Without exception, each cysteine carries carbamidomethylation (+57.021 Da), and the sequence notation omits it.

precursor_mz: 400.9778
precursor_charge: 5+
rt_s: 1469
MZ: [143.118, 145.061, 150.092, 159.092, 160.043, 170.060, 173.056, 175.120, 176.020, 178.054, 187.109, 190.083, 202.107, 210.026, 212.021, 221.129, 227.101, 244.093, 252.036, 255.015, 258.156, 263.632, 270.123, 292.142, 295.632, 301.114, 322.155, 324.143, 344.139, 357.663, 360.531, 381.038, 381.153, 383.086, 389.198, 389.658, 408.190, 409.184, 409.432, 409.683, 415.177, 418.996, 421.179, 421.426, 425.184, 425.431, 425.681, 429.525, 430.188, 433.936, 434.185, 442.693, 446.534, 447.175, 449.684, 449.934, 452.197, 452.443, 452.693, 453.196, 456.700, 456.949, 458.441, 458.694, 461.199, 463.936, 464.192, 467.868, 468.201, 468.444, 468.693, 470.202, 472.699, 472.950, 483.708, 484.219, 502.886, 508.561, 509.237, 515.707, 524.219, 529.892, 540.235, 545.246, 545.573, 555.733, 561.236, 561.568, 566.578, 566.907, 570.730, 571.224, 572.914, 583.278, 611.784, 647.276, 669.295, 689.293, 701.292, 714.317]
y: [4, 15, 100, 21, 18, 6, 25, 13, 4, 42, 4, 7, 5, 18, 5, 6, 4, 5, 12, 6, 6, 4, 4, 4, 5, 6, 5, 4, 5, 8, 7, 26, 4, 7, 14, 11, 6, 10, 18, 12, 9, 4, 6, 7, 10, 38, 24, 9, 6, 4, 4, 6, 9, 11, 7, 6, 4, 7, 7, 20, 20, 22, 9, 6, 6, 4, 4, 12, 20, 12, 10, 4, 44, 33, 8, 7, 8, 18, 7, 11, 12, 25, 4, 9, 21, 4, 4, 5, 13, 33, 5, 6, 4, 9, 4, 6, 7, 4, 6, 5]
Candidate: IGDQWDKQHDMGHMM[Oxidation]R (0.85); or IGDQWDKQHDMGHM[Oxidation]MR (0.10)
PTMs: oxidation on M15; Error: +3.7 ppm; Explained intensity: 25%; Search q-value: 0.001; Protein: Fibronectin (FN1, P02751); Protein positions: 480-495; Protein's organism: Homo sapiens; Precursor neutral mass: 1999.853 Da; Order not shown by the fragments: I1-Q4, K7-Q8
Peaks accounted for, assuming the first: {"a2": 143.12, "imm(W)": 159.09, "y1": 175.12, "y3++": 227.10, "y2-CH4SO": 258.16, "y4-CH4SO++": 263.63, "y5-CH4SO++": 292.14, "y4++": 295.63, "y2": 322.16, "y5++": 324.14, "y8+++": 344.14, "y6-CH4SO++": 357.66, "y6-NH3++": 381.15, "y3-CH4SO": 389.20, "y6++": 389.66, "y7-CH4SO++": 415.18, "y10+++": 429.53, "y7++": 447.18, "b11+++": 452.20, "y3": 453.20, "y11+++": 467.87, "y11+++ iso1": 468.20, "y8-CH4SO++": 483.71, "y8++": 515.71, "y12+++": 529.89, "y9-H2O++": 570.73, "y9-NH3++": 571.22, "y5-CH4SO": 583.28, "y5": 647.28, "y11-CH4SO++": 669.30, "y11++": 701.29, "y6-CH4SO": 714.32}

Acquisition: The biological material was derived from Homo sapiens. Digestion of the proteins employed trypsin. MS/MS fragmentation: HCD.